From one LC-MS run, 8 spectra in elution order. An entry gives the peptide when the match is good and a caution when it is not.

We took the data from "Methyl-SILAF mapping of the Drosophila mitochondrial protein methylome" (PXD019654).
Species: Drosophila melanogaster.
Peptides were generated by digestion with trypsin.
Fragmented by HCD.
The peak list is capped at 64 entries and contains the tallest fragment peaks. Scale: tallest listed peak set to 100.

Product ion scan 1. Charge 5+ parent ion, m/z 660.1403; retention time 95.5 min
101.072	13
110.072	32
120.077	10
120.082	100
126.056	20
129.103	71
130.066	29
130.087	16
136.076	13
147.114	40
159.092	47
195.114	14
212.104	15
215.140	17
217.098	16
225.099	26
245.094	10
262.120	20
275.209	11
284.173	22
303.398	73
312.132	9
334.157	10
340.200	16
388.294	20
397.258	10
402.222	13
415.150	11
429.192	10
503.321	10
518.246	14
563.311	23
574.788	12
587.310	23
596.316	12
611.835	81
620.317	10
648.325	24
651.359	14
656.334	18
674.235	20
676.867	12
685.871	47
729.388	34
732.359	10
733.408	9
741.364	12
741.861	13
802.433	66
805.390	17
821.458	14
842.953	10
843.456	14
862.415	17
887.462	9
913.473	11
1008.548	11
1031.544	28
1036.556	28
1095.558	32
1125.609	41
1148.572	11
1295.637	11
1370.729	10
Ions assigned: {"y1": 147.114, "y2": 275.209, "y3": 388.294, "y4": 503.321, "y7": 802.433, "y9": 1031.544, "y12": 1370.729, "y12^2": 685.871, "y13^2": 729.388, "y15^2": 842.953, "b2": 262.120, "b10^2": 518.246, "b11": 1148.572, "b11^2": 574.788, "b12": 1295.637, "b12^2": 648.325, "b13^2": 741.364, "b14^2": 805.390, "b15^2": 862.415, "y1-18": 129.103, "y1-17": 130.087, "y8-17": 913.473, "y12-18^2": 676.867, "b2-17": 245.094, "b13-18^2": 732.359, "int PN": 212.104, "int TI": 215.140, "int FW": 334.157, "int PNK": 340.200, "int PSDD": 415.150, "int WQN": 429.192, "int PSDDLK": 656.334, "immonium Q": 101.072, "immonium H": 110.072, "immonium F": 120.082, "immonium W": 159.092, "b13^2 13C": 741.861, "y15^2 13C": 843.456}
Proposed peptide: FNGGGHINHTIFWQNLSPNKTQPSDDLKK as its M+3 isotope - near certain

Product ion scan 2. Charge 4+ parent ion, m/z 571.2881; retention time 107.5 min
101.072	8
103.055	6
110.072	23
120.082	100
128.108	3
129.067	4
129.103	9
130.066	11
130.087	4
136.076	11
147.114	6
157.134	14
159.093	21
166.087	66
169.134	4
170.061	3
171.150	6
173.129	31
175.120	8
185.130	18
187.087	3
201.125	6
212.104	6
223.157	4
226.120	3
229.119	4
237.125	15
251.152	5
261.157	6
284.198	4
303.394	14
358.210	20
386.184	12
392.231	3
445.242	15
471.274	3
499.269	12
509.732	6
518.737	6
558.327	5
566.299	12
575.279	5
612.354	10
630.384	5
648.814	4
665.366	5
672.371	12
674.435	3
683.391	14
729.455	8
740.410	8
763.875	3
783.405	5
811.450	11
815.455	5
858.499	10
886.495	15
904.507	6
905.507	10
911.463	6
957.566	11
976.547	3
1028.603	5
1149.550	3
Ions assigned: {"y1": 147.114, "y2": 261.157, "y3": 358.210, "y4": 445.242, "y5": 558.327, "y6": 672.371, "b10^2": 518.737, "b11": 1149.550, "b11^2": 575.279, "b12^2": 648.814, "y1-18": 129.103, "y1-17": 130.087, "y7-17": 783.405, "b10-18^2": 509.732, "int HTIF": 499.269, "immonium Q": 101.072, "immonium H": 110.072, "immonium F": 120.082, "immonium W": 159.093}
Proposed peptide: FN[Deamidated]GGGHINHTIFWQNLSPNK - likely / FNGGGHIN[Deamidated]HTIFWQNLSPNK - long shot
The site of the modification is ambiguous.

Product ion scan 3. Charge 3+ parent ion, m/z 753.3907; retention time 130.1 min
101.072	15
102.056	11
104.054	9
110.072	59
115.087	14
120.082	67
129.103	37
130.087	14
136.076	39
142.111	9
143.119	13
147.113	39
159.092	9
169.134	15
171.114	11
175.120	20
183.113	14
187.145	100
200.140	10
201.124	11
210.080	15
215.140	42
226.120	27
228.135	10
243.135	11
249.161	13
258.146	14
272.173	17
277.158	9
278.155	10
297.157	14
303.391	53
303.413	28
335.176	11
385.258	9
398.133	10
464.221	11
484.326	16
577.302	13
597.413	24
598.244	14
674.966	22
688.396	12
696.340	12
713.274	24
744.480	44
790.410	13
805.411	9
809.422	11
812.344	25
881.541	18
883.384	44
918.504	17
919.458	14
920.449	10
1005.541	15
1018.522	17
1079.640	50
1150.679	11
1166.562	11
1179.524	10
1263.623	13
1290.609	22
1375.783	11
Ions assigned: {"y1": 175.120, "y2": 272.173, "y3": 385.258, "y4": 484.326, "y5": 597.413, "y6": 744.480, "y7": 881.541, "y9": 1079.640, "y10": 1150.679, "y12": 1375.783, "y12^2": 688.396, "b5": 598.244, "b6": 713.274, "b7": 812.344, "b8": 883.384, "b11": 1179.524, "int APQ": 297.157, "immonium Q": 101.072, "immonium H": 110.072, "immonium F": 120.082}
Proposed peptide: C[Pyro-carbamidomethyl]VAFHDVAPQAPTHFLVIPR - likely

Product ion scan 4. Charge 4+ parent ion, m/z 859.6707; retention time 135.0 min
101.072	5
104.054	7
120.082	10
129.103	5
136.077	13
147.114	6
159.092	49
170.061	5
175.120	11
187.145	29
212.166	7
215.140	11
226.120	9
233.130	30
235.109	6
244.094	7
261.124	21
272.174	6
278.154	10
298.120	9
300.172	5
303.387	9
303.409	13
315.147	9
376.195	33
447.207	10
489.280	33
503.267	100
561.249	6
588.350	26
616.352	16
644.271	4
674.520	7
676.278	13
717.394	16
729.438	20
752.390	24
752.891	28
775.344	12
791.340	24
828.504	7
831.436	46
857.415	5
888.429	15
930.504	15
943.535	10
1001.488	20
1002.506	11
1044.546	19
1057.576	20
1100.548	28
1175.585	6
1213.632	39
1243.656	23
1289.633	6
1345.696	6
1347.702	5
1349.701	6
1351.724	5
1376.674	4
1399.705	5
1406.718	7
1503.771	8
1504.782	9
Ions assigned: {"y1": 175.120, "y3": 376.195, "y4": 489.280, "y5": 588.350, "y6": 717.394, "y7": 831.436, "y8": 930.504, "y9": 1044.546, "y10": 1175.585, "y11": 1289.633, "y12": 1376.674, "b5": 644.271, "b6": 791.340, "b9": 1100.548, "b10": 1213.632, "b11": 1399.705, "int NE": 244.094, "int IW": 300.172, "int WQ": 315.147, "immonium Q": 101.072, "immonium M": 104.054, "immonium F": 120.082, "immonium Y": 136.077, "immonium W": 159.092}
Proposed peptide: LYDDHFPLVIWQTGSGTQSNMNVNEVISNR as its M+1 isotope - very likely

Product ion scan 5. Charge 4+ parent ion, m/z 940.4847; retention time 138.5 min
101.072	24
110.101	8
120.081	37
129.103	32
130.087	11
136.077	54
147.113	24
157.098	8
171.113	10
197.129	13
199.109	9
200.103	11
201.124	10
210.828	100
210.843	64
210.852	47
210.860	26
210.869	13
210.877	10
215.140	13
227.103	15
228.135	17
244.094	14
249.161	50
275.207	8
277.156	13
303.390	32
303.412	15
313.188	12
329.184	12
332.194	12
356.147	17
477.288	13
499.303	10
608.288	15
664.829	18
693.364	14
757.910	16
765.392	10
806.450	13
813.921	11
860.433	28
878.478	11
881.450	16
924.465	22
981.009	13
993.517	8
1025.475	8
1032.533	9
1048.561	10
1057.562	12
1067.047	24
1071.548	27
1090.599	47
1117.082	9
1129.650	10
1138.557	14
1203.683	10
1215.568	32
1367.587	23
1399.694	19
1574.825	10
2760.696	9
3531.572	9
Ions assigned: {"y1": 147.113, "y2": 275.207, "y4": 477.288, "y6": 693.364, "y7": 806.450, "y10": 1090.599, "y11": 1203.683, "y15": 1574.825, "y18^2": 924.465, "y19^2": 981.009, "y21^2": 1067.047, "b8": 860.433, "b11": 1215.568, "b11^2": 608.288, "b12^2": 664.829, "b13": 1399.694, "b15^2": 813.921, "y1-18": 129.103, "y1-17": 130.087, "int AN[Deamidated]G": 244.094, "int IAQ": 313.188, "int PEE": 356.147, "immonium Q": 101.072}
Proposed peptide: TMSRPVSTPEEIAQVATISAN[Deamidated]GDQAIGNLISEAMKK - very likely

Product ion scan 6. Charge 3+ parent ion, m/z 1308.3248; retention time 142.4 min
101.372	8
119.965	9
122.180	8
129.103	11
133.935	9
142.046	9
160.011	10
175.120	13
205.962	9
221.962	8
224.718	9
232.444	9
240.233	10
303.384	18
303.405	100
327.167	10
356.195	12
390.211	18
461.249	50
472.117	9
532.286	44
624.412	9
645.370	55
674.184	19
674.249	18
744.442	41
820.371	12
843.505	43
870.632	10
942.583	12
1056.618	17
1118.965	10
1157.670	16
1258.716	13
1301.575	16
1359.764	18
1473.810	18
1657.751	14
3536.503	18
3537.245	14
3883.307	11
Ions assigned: {"y1": 175.120, "y3": 390.211, "y4": 461.249, "y5": 532.286, "y6": 645.370, "y7": 744.442, "y8": 843.505, "y9": 942.583, "y10": 1056.618, "y11": 1157.670, "y12": 1258.716, "y13": 1359.764, "y14": 1473.810, "b12": 1301.575, "b15": 1657.751, "b15-18^2": 820.371}
Proposed peptide: TFGGHSEQENTLN[Deamidated]QLLVEMDGFNTTTNVVVLAATNR as its M+1 isotope - toss-up / TFGGHSEQENTLNQ[Deamidated]LLVEMDGFNTTTNVVVLAATNR as its M+1 isotope - long shot / TFGGHSEQENTLNQLLVEMDGFNTTTNVVVLAATNR as its M+2 isotope - long shot
Deamidation and a 13C precursor both add about 1 Da.

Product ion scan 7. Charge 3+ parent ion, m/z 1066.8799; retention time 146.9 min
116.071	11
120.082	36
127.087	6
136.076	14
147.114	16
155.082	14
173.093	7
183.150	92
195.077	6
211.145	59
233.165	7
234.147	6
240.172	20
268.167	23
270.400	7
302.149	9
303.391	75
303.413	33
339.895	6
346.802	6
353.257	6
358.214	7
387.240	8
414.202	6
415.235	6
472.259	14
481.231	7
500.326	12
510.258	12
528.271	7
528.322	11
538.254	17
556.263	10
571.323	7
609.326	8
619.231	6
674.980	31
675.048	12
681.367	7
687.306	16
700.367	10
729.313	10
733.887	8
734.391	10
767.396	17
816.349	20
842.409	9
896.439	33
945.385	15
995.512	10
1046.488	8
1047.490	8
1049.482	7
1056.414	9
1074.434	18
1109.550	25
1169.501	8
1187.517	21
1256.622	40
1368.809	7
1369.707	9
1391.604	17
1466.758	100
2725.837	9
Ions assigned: {"y1": 147.114, "y5": 609.326, "y7": 767.396, "y8": 896.439, "y9": 995.512, "y10": 1109.550, "y11": 1256.622, "y12": 1369.707, "y13": 1466.758, "y13^2": 733.887, "b5": 556.263, "b6": 687.306, "b7": 816.349, "b8": 945.385, "b9": 1074.434, "b10": 1187.517, "b12": 1391.604, "b5-18": 538.254, "b9-18": 1056.414, "b10-18": 1169.501, "a5": 528.271, "int PI-28": 183.150, "int PI": 211.145, "int PIF": 358.214, "int PIFN": 472.259, "int PIFNV": 571.323, "int PIFNVE": 700.367, "int PIMEEE": 729.313, "immonium F": 120.082, "immonium Y": 136.076, "y13^2 13C": 734.391}
Proposed peptide: ETDPIMEEEIFGP[Oxidation]ILPIFNVESAYDAIK as its M+2 isotope - very likely

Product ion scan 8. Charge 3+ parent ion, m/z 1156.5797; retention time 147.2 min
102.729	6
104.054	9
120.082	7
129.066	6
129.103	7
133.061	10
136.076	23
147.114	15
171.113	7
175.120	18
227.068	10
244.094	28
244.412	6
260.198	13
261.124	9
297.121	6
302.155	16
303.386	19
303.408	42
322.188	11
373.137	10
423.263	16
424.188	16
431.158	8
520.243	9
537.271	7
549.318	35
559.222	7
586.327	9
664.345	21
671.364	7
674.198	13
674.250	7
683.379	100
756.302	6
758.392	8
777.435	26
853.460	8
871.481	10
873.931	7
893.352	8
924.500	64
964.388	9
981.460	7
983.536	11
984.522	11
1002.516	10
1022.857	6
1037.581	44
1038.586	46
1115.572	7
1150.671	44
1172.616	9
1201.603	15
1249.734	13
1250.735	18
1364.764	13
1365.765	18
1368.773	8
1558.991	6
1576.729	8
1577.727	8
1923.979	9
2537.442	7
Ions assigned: {"y1": 147.114, "y2": 260.198, "y3": 423.263, "y4": 586.327, "y5": 683.379, "y8": 983.536, "y10": 1201.603, "b2": 171.113, "b3": 302.155, "b7": 671.364, "b8": 758.392, "b9": 871.481, "b10": 1002.516, "b12": 1172.616, "y1-18": 129.103, "b9-18": 853.460, "int PYY": 424.188, "int PYYL": 537.271, "immonium M": 104.054, "immonium Y": 136.076}
Proposed peptide: AVMLGAQSLMLGYADVVVAGGMESMSNVPYYLK as its M+3 isotope - very likely